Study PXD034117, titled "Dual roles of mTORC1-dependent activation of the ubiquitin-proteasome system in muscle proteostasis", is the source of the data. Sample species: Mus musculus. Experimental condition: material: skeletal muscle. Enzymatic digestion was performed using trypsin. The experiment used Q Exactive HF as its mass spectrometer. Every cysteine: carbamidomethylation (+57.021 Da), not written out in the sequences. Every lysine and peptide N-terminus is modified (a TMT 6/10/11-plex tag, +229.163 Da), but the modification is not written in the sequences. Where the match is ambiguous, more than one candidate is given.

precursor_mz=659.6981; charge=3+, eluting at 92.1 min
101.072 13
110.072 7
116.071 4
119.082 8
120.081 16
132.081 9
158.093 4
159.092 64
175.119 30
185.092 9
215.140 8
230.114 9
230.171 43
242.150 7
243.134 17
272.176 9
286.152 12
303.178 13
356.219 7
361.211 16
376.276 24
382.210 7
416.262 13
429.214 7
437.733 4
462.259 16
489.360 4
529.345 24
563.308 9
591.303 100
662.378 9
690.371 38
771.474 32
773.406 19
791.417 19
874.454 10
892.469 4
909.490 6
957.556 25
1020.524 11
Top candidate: MTEVTTQWLEILQR
P(correct): 0.99
PTMs: only the fixed ones | Calculated monoisotopic mass: 1976.0604 Da | Error: +6.1 ppm | Share of listed intensity explained: 85% | Bonds covered: 12 of 13 | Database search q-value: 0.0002 | Taxon: Mus musculus | Order taken from the database: L9-E10
Annotated peaks:
y1 175.12
y2 303.18
y3 416.26
y4 529.35
y6 771.47
y7 957.56
b1 361.21
b2 462.26
b3 591.30
b4 690.37
b5 791.42
b6 892.47
b7 1020.52
y1-NH3 158.09
y2-NH3 286.15
b5-H2O 773.41
b6-H2O 874.45
a3 563.31
a4 662.38
int. LE-CO 215.14
int. TQ 230.11
int. LQ 242.15
int. LE 243.13
int. LEI 356.22
int. WLE 429.21
immonium Q 101.07
immonium W 159.09
whole tag 230.17